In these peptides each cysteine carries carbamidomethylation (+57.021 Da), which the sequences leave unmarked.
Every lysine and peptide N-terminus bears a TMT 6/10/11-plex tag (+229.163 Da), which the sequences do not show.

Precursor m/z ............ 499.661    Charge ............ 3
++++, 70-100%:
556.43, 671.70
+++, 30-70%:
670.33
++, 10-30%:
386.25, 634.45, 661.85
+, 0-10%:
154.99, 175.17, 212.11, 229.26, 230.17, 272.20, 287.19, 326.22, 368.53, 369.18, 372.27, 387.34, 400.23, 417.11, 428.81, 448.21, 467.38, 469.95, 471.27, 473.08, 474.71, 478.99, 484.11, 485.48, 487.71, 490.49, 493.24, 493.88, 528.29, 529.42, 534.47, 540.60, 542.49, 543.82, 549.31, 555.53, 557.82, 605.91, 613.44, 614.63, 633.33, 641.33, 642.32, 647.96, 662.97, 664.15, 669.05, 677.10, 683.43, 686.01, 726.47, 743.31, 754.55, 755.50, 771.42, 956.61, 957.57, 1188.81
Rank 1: GLQLLKPGGR
Estimated probability: 0.99
Modified residues: only the fixed ones
Calculated mass: 1495.9604 Da
Explained intensity: 41%
Cleavages seen: 8 of 9
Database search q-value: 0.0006
Protein match: protein-tyrosine-phosphatase (PAPYR_3246, A0ABQ8UN49)
Residues: 921-930
Organism: Paratrimastix pyriformis
Assigned peaks: 175.17: y(1); 386.25: y(4); 743.31: y(5); 428.81: y(6)^2; 485.48: y(7)^2; 549.31: y(8)^2; 605.91: y(9)^2; 400.23: b(2); 528.29: b(3); 641.33: b(4); 754.55: b(5); 556.43: b(6)^2; 633.33: b(8)^2; 661.85: b(9)^2; 369.18: y(4)-NH3 or b(5)-H2O^2; 493.88: p-H2O^3; 387.34: y(4) M+1; 529.42: b(3) M+1; 642.32: b(4) M+1; 755.50: b(5) M+1

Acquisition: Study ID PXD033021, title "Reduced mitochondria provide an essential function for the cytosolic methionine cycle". The sample was sourced from Paratrimastix pyriformis. Sample details: material: cells; tmt channels: differential centrifugation subcellular fractions (LOPIT). Enzyme used for proteolysis: trypsin. Acquired on Orbitrap Fusion with CID. Fragment tolerance: 0.5 m/z.